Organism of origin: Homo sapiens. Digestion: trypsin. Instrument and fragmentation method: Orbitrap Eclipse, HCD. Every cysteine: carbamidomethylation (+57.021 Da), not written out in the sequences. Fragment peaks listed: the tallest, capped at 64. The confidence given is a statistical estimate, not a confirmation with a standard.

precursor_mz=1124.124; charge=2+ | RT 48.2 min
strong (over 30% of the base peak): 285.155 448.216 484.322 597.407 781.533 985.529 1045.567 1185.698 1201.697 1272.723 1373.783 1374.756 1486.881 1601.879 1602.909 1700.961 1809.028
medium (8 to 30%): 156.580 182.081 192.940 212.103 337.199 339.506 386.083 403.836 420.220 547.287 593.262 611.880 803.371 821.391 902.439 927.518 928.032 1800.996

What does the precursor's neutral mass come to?
Subtract 1.00728 from the m/z and multiply the result by 2: 2246.233 Da.

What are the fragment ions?
484.322 is y4; 597.407 is y5; 781.533 is y7; 1185.698 is y10; 1272.723 is y11; 1373.783 is y12; 1486.881 is y13; 1601.879 is y14; 1700.961 is y15; 285.155 is b3; 448.216 is b4; 547.287 is b5; 420.220 is a4

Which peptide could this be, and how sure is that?
VGQYVVDLTSFEQLALPVLR 99%

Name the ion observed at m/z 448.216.
That's b4 at m/z 448.216, in other words the first 4 residues (VGQY), charge 1+.